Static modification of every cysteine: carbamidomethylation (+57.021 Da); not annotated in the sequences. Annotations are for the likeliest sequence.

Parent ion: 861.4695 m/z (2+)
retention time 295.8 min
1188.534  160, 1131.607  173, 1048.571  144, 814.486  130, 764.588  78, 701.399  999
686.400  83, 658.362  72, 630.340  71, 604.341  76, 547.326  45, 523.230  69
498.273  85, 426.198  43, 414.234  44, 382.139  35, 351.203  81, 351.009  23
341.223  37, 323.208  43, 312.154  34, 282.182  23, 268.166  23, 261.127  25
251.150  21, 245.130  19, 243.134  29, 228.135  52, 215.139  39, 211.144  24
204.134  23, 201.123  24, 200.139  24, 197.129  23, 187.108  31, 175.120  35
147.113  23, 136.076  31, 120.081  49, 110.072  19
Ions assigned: 701.40 y7, 814.49 y8, 498.27 internal PGPVF, 351.20 y3, 604.34 y6, 228.14 internal LN, 120.08 Imm-F, 547.33 y5, 414.23 b4, 187.11 b2, 261.13 internal IM(+15.99), 200.14 internal LN-CO, 211.14 internal LP, 204.13 y2, 197.13 internal PV, 282.18 b3-H2O, 268.17 internal LPG, 147.11 y1
Proposed peptide: SVLNIM(+15.99)SFLPGPVFGK
Posterior probability: 99%
Lower-ranked matches: nothing close
Theoretical neutral mass: 1720.9222 Da
Precursor mass error: +1.3 ppm
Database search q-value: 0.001
Protein match: Major facilitator superfamily domain-containing protein (BN1205_011117, V4Z712)
Location: 412-427
Organism: Toxoplasma gondii
Measured neutral mass: 1720.924 Da
Cleavage: one end was not made by the enzyme
Order not shown by the fragments: S1-V2, L3-N4, I5-F8, P12-V13

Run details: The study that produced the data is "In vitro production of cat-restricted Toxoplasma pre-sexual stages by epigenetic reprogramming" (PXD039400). Species in the dataset: Homo sapiens and Toxoplasma gondii RH. Sample details: strain: RH AP2XII-1 mAID / AP2XI-2 mAID; material: infected human foreskin fibroblast cells; genotype: AP2XII-1 and AP2XI-2 conditional double knockdown (auxin-inducible degron); treatment: indole-3-acetic acid (AP2 depletion); time: 48 h; medium: DMEM with 10% fetal bovine serum. Proteolysis was carried out with trypsin. The instrument used was Q Exactive HF.